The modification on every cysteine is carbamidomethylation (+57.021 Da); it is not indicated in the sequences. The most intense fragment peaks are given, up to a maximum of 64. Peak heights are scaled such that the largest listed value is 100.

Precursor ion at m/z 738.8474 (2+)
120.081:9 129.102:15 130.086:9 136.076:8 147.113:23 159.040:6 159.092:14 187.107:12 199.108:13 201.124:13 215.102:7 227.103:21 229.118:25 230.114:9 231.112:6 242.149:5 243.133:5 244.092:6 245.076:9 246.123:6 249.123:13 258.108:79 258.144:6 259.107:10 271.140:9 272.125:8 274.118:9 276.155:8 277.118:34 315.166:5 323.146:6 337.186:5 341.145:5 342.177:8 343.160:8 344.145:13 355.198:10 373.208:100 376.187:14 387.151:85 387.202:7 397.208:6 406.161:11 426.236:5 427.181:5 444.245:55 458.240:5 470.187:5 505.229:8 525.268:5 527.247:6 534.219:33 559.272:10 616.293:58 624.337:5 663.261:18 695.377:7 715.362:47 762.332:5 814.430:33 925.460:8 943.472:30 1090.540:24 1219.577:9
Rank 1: [Carbamyl]-DVEFEVVGDAPEK (very strong, 99%)
Modified residues: carbamylation on the N-terminus
Calculated monoisotopic mass: 1475.6780 Da
Precursor error: +1.5 ppm
Explained intensity: 83%
Bond coverage: 12 of 12
Protein: SUMO-activating enzyme subunit 2 (UBA2, Q9UBT2)
Residues: 541-553
Organism: Homo sapiens
Observed mass: 1475.680 Da
Order not fixed by the main ion series: none
Explained peaks:
| m/z | ion |
|---|---|
| 120.081 | immonium F |
| 129.102 | y1-H2O |
| 130.086 | y1-NH3 |
| 147.113 | y1 |
| 159.040 | b1 |
| 199.108 | int(PE-CO) |
| 201.124 | int(VE-CO) |
| 227.103 | int(PE) |
| 229.118 | int(VE) |
| 230.114 | a2 |
| 244.092 | int(GDA) |
| 249.123 | int(EF-CO) |
| 258.108 | b2 |
| 258.144 | y2-H2O |
| 259.107 | int(EF-H2O) |
| 272.125 | int(VGD) |
| 276.155 | y2 |
| 277.118 | int(EF) |
| 341.145 | int(GDAP) |
| 343.160 | int(VGDA) |
| 355.198 | y3-H2O |
| 373.208 | y3 |
| 376.187 | int(VEF) |
| 387.151 | b3 |
| 406.161 | int(EFE) |
| 426.236 | y4-H2O |
| 444.245 | y4 |
| 505.229 | int(VEFE) |
| 534.219 | b4 |
| 559.272 | y5 |
| 616.293 | y6 |
| 663.261 | b5 |
| 715.362 | y7 |
| 762.332 | b6 |
| 814.430 | y8 |
| 925.460 | y9-H2O |
| 943.472 | y9 |
| 1090.540 | y10 |
| 1219.577 | y11 |

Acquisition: Sampled organism(s): Homo sapiens. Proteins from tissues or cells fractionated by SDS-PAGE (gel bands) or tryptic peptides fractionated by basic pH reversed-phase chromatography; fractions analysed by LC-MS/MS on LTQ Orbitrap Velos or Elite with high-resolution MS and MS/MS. The sample: clinical group: histologically normal; time: adult; material: monocytes; extract: basic reversed-phase peptide fractionation; method: basic reversed-phase fractionation, LTQ Orbitrap Elite; fraction: 11. Proteolysis was carried out with trypsin. Fragmentation method: HCD.